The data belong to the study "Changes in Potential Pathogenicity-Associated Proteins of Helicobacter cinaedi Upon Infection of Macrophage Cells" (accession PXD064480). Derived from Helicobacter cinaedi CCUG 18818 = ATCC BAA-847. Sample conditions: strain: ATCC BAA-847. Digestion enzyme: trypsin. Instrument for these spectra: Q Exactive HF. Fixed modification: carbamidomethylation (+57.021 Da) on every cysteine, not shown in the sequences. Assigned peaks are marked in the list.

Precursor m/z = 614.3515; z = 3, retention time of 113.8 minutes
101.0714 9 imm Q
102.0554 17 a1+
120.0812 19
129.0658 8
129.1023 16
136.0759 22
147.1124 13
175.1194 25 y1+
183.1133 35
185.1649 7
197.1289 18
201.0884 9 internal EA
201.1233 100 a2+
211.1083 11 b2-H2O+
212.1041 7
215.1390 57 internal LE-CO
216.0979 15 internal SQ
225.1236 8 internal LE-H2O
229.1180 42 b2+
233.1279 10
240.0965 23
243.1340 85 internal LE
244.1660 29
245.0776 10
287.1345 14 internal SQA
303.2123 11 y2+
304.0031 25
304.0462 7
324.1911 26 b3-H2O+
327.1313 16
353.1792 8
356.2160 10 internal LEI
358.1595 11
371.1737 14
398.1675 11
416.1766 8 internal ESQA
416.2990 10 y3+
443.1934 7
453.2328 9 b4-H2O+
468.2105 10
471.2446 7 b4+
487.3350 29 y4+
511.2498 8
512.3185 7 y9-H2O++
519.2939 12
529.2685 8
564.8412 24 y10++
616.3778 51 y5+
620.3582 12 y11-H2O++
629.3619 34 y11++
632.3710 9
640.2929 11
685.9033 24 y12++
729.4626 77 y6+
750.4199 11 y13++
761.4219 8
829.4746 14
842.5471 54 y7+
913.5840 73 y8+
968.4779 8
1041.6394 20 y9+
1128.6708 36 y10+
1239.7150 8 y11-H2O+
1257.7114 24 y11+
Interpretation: EVLEIESQALLEAIKR
Estimated probability: 99%
PTMs: none
Calculated mass: 1840.0306 Da
Precursor error: +1.1 ppm
Share of listed intensity explained: 70%
Cleavages seen: 14 of 15
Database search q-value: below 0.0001
Taxon: Helicobacter cinaedi
Measured neutral mass: 1840.033 Da
Residues the ladder does not order: E1-V2